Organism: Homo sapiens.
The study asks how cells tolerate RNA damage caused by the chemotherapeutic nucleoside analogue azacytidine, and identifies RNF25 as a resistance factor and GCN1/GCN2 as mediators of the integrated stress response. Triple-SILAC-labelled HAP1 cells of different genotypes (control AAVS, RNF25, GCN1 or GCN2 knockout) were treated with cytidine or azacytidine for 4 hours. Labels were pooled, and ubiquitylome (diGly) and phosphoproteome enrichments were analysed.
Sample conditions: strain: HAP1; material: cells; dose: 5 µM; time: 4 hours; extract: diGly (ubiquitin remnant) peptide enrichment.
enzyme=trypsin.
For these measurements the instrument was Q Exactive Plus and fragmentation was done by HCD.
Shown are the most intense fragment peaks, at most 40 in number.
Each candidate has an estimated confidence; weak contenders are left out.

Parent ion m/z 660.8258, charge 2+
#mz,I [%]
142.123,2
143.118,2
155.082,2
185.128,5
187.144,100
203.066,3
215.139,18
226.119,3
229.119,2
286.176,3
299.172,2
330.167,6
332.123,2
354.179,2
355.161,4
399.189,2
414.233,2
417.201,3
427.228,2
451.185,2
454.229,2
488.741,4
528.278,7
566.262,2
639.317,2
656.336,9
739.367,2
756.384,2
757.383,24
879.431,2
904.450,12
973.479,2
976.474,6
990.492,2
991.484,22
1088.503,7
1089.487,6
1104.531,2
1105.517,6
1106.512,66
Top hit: TIDSFTQNQTR[+10.0083] 99%
Modified residues: a heavy SILAC label on R11
Calculated mass: 1319.6345 Da
Intensity explained: 86%
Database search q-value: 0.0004
From protein: Kinase D-interacting substrate of 220 kDa (KIDINS220, Q9ULH0)
Location: 758-768
Neutral mass: 1319.637 Da
Order not shown by the fragments: T1-I2
Ions assigned: 185.128: y1, 187.144: a2, 203.066: int. DS, 215.139: b2, 229.119: int. ID, 286.176: y2, 330.167: b3, 399.189: b4-H2O, 414.233: y3, 417.201: b4, 451.185: int. DSFT, 528.278: y4, 656.336: y5, 739.367: y6-H2O, 757.383: y6, 904.450: y7, 973.479: y8-H2O, 991.484: y8, 1088.503: y9-H2O, 1089.487: y9-NH3, 1106.512: y9